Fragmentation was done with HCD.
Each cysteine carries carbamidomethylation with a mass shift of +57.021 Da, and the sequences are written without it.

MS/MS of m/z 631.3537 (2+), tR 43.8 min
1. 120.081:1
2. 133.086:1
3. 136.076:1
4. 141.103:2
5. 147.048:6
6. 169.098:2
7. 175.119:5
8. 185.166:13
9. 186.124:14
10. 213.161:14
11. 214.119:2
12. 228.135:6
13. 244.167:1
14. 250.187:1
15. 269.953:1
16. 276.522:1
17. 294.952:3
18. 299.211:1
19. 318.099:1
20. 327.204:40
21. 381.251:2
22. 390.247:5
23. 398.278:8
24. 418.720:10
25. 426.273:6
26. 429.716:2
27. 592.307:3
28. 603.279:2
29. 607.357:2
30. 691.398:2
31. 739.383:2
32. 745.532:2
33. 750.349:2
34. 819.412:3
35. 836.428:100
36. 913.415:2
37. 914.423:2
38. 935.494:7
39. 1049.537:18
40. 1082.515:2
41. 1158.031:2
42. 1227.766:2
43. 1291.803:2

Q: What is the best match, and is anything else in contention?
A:
1. VLNVPFSDSKR	almost certain

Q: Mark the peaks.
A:
immonium F: 120.081
y1: 175.119
a2: 185.166
internal NV-28: 186.124
b2: 213.161
internal NV: 214.119
internal LN: 228.135
a3: 299.211
b3: 327.204
y3: 390.247
a4: 398.278
y7^2+: 418.720
b4: 426.273
y5: 592.307
y6: 739.383
y7-17: 819.412
y7: 836.428
y8: 935.494
y9: 1049.537

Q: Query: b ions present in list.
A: b2, b3 and b4.

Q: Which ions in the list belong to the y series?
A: y1, y3, y5, y6, y7, y8 and y9.